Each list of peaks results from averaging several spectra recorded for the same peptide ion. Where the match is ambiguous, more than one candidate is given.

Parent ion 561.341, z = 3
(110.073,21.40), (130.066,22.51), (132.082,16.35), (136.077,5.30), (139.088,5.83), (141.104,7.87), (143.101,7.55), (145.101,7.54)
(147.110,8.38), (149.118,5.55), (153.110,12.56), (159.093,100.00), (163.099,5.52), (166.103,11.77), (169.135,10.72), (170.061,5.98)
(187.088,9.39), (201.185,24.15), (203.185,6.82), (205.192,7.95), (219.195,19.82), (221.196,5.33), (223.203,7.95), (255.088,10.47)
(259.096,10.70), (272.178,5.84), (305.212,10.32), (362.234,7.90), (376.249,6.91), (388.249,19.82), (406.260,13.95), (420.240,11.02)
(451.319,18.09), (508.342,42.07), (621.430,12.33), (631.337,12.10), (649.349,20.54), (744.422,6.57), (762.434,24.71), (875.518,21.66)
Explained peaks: {"imm. W": 159.093, "y2": 508.342, "b5": 762.434, "b6": 875.518, "b4": 649.349, "y1": 451.319, "y3": 621.430, "b4-H2O": 631.337, "b1": 420.240, "cleaved tag": 305.212, "b5-H2O": 744.422}
Match: [iTRAQ8plex]-DAGTLLWLGK[iTRAQ8plex]
Certainty: almost certain
Stretches of unproven order: A2-T4

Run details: This one is from Escherichia coli. Spectra were acquired by HCD fragmentation.